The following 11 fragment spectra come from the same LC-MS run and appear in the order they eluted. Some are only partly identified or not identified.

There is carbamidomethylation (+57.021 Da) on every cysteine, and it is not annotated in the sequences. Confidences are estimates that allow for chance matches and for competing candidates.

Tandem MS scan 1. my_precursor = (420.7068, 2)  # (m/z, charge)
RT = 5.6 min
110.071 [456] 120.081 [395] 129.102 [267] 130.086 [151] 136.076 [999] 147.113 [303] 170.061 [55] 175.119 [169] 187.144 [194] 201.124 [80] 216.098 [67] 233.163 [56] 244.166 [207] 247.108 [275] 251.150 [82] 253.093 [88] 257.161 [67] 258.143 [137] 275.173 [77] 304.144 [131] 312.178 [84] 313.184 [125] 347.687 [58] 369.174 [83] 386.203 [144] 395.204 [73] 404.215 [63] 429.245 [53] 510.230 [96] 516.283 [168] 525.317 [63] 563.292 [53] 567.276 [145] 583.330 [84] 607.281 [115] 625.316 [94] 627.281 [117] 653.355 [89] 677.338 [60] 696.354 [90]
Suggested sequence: GSAYESVK
How sure: possible
Peaks accounted for:
- y1-H2O, 129.102
- y1-NH3, 130.086
- immonium Y, 136.076
- y1, 147.113
- b3, 216.098
- y5, 625.316
- y6, 696.354

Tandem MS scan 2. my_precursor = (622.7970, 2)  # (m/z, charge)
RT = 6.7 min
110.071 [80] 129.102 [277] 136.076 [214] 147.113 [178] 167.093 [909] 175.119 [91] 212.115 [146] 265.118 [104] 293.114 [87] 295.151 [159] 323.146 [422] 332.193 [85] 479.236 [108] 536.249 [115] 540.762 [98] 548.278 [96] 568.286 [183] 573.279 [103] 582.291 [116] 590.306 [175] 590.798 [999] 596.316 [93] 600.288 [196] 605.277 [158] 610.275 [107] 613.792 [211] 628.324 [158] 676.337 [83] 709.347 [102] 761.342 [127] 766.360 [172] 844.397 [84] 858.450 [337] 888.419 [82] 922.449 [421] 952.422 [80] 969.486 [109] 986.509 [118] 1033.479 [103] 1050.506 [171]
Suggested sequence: QDLYEPTHGGK
How sure: possible
Peaks accounted for:
- immonium H, 110.071
- y1-H2O, 129.102
- immonium Y, 136.076
- y1, 147.113
- y6, 596.316
- prec-H2O^2, 613.792
- y8, 888.419

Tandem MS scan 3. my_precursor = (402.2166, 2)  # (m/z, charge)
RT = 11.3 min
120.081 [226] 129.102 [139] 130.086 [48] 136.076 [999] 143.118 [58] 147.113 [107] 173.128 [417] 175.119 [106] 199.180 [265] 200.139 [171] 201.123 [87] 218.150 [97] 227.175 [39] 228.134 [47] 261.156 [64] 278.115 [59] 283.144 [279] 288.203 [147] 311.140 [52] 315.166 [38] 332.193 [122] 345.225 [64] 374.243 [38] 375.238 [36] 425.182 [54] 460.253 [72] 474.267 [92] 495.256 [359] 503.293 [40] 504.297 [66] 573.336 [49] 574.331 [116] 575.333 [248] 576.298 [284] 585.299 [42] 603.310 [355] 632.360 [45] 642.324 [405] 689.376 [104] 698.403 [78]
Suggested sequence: SLEEGLR
How sure: probable
Intensity explained: 21%
Peaks accounted for:
- a2, 173.128
- y1, 175.119
- b2, 201.123
- y2, 288.203
- y3, 345.225
- y4, 474.267
- y5-H2O, 585.299
- y5, 603.310

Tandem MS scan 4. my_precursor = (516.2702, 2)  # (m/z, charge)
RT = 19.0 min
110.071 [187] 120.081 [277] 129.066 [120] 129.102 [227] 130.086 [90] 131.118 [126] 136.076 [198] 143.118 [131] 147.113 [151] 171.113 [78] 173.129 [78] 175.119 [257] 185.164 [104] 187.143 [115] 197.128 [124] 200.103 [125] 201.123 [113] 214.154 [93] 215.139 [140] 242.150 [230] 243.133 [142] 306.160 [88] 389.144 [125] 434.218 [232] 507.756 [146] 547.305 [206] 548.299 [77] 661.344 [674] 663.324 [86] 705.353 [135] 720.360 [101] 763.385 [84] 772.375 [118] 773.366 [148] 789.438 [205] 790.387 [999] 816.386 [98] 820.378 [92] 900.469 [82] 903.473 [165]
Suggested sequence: GAIENIQMR
How sure: confident
Intensity explained: 54%
Peaks accounted for:
- b2, 129.066
- y1, 175.119
- a3, 214.154
- internal-IE-CO, 215.139
- b3, 242.150
- internal-IE, 243.133
- y2, 306.160
- y3, 434.218
- prec-NH3^2, 507.756
- y4, 547.305
- y5, 661.344
- y6-H2O, 772.375
- y6-NH3, 773.366
- y6, 790.387
- y7, 903.473

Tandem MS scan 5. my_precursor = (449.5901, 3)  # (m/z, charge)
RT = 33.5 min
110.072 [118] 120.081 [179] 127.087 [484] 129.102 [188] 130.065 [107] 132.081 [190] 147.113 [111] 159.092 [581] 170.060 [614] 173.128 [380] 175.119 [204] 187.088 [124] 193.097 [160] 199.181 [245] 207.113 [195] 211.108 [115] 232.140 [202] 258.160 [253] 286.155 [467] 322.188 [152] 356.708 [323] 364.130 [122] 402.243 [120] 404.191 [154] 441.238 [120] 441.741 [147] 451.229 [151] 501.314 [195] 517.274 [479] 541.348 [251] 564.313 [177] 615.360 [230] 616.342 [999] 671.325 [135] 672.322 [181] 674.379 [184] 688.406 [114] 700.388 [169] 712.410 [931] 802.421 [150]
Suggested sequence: GPEQQGVLHLLR
How sure: unlikely
Peaks accounted for:
- immonium H, 110.072
- a2, 127.087
- y1, 175.119

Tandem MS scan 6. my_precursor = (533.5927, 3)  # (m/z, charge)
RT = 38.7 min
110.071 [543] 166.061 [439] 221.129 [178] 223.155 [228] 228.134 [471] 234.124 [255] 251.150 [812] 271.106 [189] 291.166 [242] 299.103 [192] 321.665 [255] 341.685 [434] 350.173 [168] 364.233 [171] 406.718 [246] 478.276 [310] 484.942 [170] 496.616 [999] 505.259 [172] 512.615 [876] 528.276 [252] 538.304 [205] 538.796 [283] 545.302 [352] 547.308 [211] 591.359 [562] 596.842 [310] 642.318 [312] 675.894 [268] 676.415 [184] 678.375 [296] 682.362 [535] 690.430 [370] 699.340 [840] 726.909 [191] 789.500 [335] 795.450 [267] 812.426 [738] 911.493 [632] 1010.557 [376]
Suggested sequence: TFVVFDGESHSFAR
How sure: possible
Peaks accounted for:
- immonium H, 110.071
- a2, 221.129

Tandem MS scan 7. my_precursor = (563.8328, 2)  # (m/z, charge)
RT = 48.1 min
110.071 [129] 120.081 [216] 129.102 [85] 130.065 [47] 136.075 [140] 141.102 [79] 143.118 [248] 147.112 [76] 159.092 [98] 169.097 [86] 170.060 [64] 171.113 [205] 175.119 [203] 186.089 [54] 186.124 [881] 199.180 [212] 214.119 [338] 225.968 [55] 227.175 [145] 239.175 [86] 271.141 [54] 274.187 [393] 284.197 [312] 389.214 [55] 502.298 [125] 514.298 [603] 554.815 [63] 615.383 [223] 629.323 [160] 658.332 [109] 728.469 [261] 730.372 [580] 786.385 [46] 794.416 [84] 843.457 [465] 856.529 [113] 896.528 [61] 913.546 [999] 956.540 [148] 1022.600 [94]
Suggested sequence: NVGQLILDVR
How sure: confident
Intensity explained: 49%
Peaks accounted for:
- y1, 175.119
- internal-GQ, 186.089
- a2, 186.124
- internal-LI-CO, 199.180
- b2, 214.119
- internal-LI, 227.175
- b3, 271.141
- y2, 274.187
- y3, 389.214
- y4, 502.298
- y5, 615.383
- y6, 728.469
- y7, 856.529
- y8-NH3, 896.528
- y8, 913.546
Likely also present: GLLITDPIER (2+, m/z 563.83): b2 171.113, b3 284.197, y4 514.298, y5 629.323, y6 730.372, y7 843.457, y8 956.540

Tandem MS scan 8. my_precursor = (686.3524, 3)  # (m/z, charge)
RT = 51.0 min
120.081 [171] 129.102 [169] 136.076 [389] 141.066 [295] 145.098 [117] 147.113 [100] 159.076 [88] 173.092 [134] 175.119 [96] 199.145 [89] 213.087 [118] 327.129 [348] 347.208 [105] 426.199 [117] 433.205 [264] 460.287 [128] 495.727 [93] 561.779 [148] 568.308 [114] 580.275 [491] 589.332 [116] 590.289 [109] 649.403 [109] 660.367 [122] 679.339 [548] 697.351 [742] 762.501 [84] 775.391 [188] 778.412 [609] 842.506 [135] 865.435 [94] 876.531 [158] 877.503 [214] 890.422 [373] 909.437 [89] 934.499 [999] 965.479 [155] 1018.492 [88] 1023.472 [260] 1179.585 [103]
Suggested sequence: unassigned
A peptide near this m/z would explain some peaks: TAIIHLINYQDDAELATR (3+, m/z 686.35): b2 173.092, y1 175.119, y4 460.287, y5 589.332, b6 649.403, y6 660.367, y7 775.391, b8 876.531, y8 890.422

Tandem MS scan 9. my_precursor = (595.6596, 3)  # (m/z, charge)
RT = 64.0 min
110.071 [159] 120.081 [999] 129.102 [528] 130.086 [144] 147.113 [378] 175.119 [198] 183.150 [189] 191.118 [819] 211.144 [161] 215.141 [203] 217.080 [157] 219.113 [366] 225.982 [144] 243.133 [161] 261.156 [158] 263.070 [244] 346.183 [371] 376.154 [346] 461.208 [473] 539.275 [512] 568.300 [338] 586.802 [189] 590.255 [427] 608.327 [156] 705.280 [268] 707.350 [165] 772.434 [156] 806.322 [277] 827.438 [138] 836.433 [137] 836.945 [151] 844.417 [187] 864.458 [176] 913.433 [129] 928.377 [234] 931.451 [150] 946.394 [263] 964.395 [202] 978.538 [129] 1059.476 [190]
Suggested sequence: IEDVLHTLTGAM(ox)SLLR
How sure: possible
Peaks accounted for:
- immonium H, 110.071
- y1, 175.119
- a2, 215.141
- b2, 243.133
- y11^2, 608.327
- y15-H2O^2, 827.438
- y15^2, 836.433
- y8, 864.458

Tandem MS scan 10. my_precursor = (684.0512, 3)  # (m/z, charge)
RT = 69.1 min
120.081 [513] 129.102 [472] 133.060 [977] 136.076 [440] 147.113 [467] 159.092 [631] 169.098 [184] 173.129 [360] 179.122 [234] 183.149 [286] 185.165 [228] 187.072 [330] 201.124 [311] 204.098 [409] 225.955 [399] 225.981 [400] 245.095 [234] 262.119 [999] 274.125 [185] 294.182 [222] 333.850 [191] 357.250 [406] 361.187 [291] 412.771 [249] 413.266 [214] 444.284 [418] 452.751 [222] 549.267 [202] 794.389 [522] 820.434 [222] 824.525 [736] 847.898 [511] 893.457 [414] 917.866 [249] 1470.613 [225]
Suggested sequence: FNVLAPINENNPAVISPLK
How sure: probable
Intensity explained: 36%
Peaks accounted for:
- immonium F, 120.081
- y1-H2O, 129.102
- y1, 147.113
- b2-NH3, 245.095
- b2, 262.119
- y3, 357.250
- b3, 361.187
- y8^2, 412.771
- y4, 444.284
- y8, 824.525

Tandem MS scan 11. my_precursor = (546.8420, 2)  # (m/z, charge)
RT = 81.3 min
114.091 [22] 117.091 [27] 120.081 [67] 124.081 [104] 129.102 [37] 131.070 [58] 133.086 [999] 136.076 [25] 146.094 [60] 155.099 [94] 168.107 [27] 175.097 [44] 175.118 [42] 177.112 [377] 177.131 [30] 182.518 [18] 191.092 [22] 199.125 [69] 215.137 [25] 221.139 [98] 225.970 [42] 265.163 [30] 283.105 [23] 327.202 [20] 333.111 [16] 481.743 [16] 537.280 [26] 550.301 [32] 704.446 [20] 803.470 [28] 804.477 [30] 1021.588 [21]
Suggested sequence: unknown

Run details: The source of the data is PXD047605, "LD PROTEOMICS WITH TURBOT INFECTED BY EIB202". Species sampled: Scophthalmus maximus. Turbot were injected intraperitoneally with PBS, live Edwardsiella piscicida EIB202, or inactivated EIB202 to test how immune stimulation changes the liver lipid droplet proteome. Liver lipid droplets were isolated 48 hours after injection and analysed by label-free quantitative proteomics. Sample details: material: liver lipid droplets; time: 48 hours post-injection; treatment: PBS injection (control). The proteins had been digested by trypsin. Acquisition details: instrument Q Exactive HF, fragmentation HCD.